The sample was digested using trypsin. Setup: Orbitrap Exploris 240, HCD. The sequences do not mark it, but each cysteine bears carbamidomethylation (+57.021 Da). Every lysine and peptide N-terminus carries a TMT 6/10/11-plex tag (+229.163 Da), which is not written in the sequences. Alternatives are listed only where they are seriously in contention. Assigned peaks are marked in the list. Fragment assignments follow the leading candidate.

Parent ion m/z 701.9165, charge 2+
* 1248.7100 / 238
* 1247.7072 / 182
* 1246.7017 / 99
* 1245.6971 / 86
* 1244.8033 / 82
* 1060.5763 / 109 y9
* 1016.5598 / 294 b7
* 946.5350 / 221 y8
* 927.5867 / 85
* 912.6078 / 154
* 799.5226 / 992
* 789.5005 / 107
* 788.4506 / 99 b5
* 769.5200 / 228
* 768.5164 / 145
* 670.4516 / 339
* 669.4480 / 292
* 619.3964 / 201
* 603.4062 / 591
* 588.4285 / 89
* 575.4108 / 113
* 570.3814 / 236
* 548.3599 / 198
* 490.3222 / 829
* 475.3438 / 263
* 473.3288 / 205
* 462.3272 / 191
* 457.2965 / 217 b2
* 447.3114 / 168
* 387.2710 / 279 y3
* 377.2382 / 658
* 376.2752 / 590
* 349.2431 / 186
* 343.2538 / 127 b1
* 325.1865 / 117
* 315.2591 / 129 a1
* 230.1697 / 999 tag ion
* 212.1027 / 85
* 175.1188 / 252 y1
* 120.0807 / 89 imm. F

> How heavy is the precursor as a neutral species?
1401.818 Da, from (m/z − 1.00728) × 2.

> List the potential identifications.
LNPSFLDLVR [0.99]
Probable second peptide in the scan: GLVAVVTGGASGLGLATAK (3+), giving y1 = 376.2752; y2 = 447.3114; y3 = 548.3599; b4 = 570.3814; y4 = 619.3964; b5 = 669.4480; b6 = 768.5164; y6 = 789.5005